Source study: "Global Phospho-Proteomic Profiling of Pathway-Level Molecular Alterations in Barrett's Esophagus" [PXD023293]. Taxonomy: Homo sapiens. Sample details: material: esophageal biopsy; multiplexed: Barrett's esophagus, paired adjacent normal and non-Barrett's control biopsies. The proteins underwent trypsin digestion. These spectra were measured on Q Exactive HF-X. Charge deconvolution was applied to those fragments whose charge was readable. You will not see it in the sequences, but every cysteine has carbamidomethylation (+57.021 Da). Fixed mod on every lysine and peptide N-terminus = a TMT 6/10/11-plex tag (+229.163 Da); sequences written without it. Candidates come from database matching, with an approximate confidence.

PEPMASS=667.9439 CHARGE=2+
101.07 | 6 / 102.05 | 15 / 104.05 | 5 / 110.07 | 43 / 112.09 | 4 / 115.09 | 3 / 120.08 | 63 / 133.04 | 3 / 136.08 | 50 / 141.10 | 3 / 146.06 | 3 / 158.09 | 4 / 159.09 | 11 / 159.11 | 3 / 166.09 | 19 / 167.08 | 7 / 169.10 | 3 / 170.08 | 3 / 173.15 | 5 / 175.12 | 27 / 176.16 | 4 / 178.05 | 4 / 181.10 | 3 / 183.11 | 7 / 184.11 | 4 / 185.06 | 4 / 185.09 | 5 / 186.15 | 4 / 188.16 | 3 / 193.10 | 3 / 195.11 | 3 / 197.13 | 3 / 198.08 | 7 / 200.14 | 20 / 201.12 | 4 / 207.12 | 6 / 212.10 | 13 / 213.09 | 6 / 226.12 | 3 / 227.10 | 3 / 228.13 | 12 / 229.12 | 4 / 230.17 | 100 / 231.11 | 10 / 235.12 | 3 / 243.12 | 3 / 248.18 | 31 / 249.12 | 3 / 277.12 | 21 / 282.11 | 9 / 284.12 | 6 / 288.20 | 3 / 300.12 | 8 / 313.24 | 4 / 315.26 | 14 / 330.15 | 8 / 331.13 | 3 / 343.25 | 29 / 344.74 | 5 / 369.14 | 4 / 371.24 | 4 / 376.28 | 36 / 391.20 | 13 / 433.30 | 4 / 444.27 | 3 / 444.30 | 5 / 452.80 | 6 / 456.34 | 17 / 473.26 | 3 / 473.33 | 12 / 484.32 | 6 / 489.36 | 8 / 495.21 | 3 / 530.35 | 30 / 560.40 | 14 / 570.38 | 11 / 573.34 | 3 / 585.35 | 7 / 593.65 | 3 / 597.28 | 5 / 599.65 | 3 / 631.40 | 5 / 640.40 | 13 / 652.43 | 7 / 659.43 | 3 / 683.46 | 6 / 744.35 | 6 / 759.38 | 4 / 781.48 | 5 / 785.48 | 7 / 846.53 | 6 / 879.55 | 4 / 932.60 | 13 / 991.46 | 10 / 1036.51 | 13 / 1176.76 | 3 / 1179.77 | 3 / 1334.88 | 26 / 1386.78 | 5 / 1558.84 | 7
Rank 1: LLNLYIK, high
Chemical formula: C59[13C]8H113N11[15N]2O14
Theoretical neutral mass: 1333.8739 Da
Precursor mass error: -0.5 ppm
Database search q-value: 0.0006
Neutral mass: 1333.873 Da
Residues the ladder does not order: none
Fragment annotation: cleaved tag = 230.17, immonium Y = 136.08, y1 = 376.28, b1 = 343.25, precursor = 1334.88, b2 = 456.34, a1 = 315.26, b3 = 570.38, y2 = 489.36, y3 = 652.43, b5 = 846.53, b4 = 683.46, y5 = 879.55, precursor-17(2+) = 659.43